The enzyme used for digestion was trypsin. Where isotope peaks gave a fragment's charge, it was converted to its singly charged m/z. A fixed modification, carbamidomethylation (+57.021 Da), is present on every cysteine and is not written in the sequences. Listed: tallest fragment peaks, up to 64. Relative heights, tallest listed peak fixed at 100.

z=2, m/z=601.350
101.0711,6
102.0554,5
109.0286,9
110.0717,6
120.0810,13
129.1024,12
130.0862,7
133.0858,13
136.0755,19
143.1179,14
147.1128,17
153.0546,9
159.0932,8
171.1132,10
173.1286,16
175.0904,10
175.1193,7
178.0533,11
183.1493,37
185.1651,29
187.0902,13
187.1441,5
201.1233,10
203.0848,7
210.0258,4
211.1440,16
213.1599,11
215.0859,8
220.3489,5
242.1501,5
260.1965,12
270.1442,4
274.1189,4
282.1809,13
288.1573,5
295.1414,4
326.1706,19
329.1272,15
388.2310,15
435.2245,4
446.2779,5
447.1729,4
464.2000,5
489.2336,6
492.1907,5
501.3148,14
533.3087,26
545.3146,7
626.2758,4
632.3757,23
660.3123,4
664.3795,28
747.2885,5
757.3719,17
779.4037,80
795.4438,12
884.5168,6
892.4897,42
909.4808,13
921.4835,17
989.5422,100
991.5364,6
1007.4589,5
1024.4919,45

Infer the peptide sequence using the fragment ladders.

The precursor at m/z 601.350 with charge 2+ has a neutral mass of 1200.685 Da.

Take water plus a proton (19.018) as the start and read the y series from the C-terminus:
y1 175.1193: +156.1015 = R
y? 388.2310: +213.1117 = a gap (could be G + R, or N + V, in either order)
y? 501.3148: +113.0838 = L/I
y? 664.3795: +163.0647 = Y
y? 779.4037: +115.0242 = D
y? 892.4897: +113.0860 = L/I
y? 989.5422: +97.0525 = P
From the end of the y ladder to the whole peptide (MH+): 212.15 = a gap (could be L/I + V, in either order)

These singly charged ions give only part of the sequence: {212.15}PLDYL{213.1117}R. I and L are not distinguished.

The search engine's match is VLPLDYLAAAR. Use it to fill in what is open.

Gap 212.15 -> VL (212.152)
Gap 213.1117 -> AAA (213.111)
Peptide mass: 1200.687 Da (calculated).

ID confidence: 0.99
Labelled peaks: {"989.5422": "y9+", "779.4037": "y7+", "892.4897": "y8+", "185.1651": "a2+", "664.3795": "y6+", "136.0755": "imm(Y)", "326.1706": "internal PLD", "388.2310": "y4+", "501.3148": "y5+", "213.1599": "b2+", "175.1193": "y1+", "489.2336": "internal PLDY"}